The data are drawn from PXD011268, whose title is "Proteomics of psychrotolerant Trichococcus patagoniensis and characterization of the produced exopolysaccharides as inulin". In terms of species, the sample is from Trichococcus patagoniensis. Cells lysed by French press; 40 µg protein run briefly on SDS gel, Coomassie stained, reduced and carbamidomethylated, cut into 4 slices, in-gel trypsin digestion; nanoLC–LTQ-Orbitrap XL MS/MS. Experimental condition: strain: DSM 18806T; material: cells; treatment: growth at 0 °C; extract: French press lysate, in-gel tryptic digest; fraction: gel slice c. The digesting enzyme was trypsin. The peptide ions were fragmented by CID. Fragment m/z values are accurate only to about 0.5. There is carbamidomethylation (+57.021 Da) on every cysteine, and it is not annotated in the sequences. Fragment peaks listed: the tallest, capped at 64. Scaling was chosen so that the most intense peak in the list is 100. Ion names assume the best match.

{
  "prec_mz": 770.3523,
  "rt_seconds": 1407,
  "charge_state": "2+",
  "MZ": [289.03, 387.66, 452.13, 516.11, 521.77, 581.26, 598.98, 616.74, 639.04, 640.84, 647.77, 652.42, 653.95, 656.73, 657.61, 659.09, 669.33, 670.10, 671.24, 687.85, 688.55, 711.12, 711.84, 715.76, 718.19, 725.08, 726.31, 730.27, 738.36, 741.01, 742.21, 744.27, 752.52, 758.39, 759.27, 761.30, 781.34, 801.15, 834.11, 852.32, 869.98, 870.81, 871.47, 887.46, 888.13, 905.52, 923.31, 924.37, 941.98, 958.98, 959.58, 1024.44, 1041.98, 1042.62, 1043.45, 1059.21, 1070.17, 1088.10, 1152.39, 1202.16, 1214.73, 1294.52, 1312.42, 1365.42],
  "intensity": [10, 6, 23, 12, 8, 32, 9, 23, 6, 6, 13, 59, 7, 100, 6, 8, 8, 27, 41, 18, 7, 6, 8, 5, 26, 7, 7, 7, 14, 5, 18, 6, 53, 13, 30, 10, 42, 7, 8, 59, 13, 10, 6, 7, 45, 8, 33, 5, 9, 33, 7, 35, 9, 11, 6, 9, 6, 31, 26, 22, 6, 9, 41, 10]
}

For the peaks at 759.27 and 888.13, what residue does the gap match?
gap=128.86; residue=glutamate (E); residue mass=129.04

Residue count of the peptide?
13 residues long.

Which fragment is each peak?
452.13: y3 +NYR | 581.26: y4 +E | 652.42: y5 +A | 781.34: y6 +E | 852.32: y7 +A | 923.31: y8 +A | 1024.44: y9 +T | 1152.39: y10 +Q | 1312.42: y11 +C | 656.73: y11²⁺ | 516.11: b4 | 759.27: b7 +TAA | 888.13: b8 +E | 1202.16: b11 +AEN | 1365.42: b12 +Y | 1294.52: y11-H2O | 647.77: y11-H2O²⁺ | 598.98: b5-H2O | 670.10: b6-H2O | 742.21: b7-NH3 | 1070.17: b10-H2O | 761.30: precursor-H2O²⁺ | 924.37: y8+i

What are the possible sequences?
NICQTAAEAENYR
Confidence: firm

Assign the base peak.
That's y11²⁺ at m/z 656.73, in other words the last 11 residues (CQTAAEAENYR), charge 2+.

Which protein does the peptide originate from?
Nucleotidyltransferase-like protein (C8U37_11127, A0A2T5IJF3), residues 297 to 309.

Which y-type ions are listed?
y3, y4, y5, y6, y7, y8, y9, y10 and y11.